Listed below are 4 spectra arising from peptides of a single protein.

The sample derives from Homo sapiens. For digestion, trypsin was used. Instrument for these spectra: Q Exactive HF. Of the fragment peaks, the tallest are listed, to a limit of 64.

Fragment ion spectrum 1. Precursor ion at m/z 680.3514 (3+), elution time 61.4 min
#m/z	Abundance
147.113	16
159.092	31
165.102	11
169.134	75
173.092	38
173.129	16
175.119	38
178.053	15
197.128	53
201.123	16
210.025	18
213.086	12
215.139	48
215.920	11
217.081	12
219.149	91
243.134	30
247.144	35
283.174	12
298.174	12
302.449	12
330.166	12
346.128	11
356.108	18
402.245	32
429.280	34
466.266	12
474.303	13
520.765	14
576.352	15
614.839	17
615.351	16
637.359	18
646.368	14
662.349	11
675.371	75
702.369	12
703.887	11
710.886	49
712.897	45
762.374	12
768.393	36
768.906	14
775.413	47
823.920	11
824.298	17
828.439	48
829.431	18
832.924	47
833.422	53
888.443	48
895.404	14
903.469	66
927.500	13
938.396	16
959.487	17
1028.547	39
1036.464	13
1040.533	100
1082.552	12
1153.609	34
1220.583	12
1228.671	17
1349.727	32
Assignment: VFQEDAPVIHQEMIGGLR (99%)
What each peak is: 1040.533 = y9; 219.149 = a2; 675.371 = y12 2+; 169.134 = internal-PV-CO; 903.469 = y8; 197.128 = internal-PV; 833.422 = y15 2+ isotope; 710.886 = y13 2+; 888.443 = y16-NH3 2+; 832.924 = y15 2+; 775.413 = y7; 175.119 = y1; 768.393 = y14 2+; 247.144 = b2; 1153.609 = y10; 1349.727 = y12; 402.245 = y4; 646.368 = y6; 520.765 = y9 2+; 702.369 = y13-NH3 2+; 823.920 = y15-H2O 2+

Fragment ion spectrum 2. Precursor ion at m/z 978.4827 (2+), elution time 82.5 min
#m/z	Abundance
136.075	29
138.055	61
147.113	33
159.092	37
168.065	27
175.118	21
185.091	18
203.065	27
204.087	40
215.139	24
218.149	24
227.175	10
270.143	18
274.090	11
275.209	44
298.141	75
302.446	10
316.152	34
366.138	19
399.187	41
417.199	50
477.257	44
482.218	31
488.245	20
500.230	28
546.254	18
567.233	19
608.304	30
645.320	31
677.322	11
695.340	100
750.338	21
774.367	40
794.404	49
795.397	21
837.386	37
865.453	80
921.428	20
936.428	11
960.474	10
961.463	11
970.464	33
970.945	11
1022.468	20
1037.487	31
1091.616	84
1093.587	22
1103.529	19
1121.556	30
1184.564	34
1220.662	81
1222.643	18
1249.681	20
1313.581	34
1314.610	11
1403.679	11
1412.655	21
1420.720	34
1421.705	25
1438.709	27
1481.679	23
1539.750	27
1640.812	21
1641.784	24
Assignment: DSITTW(diox)EILAVSMSDKK (90%)
What each peak is: 695.340 = y6; 1091.616 = y10; 1220.662 = y11; 865.453 = y8; 298.141 = b3-H2O; 417.199 = b4; 794.404 = y7; 477.257 = y4; 275.209 = y2; 399.187 = b4-H2O; 159.092 = imm W; 1420.720 = y12-H2O; 316.152 = b3; 147.113 = y1; 608.304 = y5; 500.230 = b5-H2O; 203.065 = b2; 1438.709 = y12; 1539.750 = y13; 1421.705 = y12-NH3; 215.139 = internal-IT; 1640.812 = y14; 677.322 = y6-H2O; 227.175 = internal-IL

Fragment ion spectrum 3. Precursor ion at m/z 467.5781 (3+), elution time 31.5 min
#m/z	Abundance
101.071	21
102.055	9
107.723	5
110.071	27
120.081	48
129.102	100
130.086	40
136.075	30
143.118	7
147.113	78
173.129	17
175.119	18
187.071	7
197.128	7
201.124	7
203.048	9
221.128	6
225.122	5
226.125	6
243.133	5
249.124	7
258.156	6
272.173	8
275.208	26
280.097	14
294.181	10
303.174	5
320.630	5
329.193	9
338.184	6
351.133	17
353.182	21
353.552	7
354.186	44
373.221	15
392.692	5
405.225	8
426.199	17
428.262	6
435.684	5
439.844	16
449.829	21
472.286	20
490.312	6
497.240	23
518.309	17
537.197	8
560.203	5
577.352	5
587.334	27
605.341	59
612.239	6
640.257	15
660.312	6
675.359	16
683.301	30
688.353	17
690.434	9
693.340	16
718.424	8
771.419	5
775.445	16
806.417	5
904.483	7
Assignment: TRFISLGEAC(triox)KK (90%)
What each peak is: 129.102 = y1-H2O; 147.113 = y1; 605.341 = b5; 120.081 = imm F; 130.086 = y1-NH3; 683.301 = y6; 587.334 = b5-H2O; 275.208 = y2; 497.240 = y4; 351.133 = internal-AC(triox)K; 426.199 = y3; 518.309 = b4; 775.445 = b7; 690.434 = a6; 102.055 = imm E; 405.225 = b3; 718.424 = b6; 904.483 = b8; 249.124 = y4 2+; 490.312 = a4; 258.156 = b2; 303.174 = b5 2+

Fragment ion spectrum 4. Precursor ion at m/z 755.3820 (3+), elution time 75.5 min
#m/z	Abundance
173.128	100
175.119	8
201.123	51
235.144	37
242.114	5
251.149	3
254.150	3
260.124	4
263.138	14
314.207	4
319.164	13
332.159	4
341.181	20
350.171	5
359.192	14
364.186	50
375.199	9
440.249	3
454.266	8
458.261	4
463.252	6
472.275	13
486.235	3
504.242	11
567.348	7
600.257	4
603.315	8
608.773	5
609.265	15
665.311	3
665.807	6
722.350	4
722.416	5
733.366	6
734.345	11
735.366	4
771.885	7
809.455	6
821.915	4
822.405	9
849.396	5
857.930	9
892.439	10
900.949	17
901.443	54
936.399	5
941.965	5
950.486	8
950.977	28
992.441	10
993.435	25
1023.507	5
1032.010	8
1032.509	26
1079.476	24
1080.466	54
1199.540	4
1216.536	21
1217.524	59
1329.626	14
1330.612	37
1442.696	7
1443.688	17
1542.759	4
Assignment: SLYVSATVILHSGSDMVQ(deam)AER (99%)
What each peak is: 173.128 = a2; 1217.524 = y11; 1080.466 = y10; 901.443 = y17 2+; 201.123 = b2; 364.186 = b3; 1330.612 = y12; 235.144 = internal-YV-CO; 950.977 = y18 2+; 1032.509 = y19 2+; 993.435 = y9; 1443.688 = y13; 609.265 = y11 2+; 359.192 = internal-VSAT; 263.138 = internal-YV; 504.242 = y4; 734.345 = y6; 892.439 = y17-H2O 2+; 857.930 = y16 2+; 822.405 = y15 2+; 375.199 = y3; 175.119 = y1; 603.315 = y5; 771.885 = y14 2+; 665.807 = y12 2+; 463.252 = b4; 941.965 = y18-H2O 2+; 1023.507 = y19-H2O 2+; 242.114 = internal-SAT-H2O; 350.171 = internal-YVS; 722.350 = y13 2+; 314.207 = internal-TVI; 1542.759 = y14; 600.257 = y11-H2O 2+; 260.124 = internal-SAT; 332.159 = internal-YVS-H2O; 251.149 = internal-LH; 486.235 = y4-H2O

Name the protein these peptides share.
Complement C3 (C3, P01024).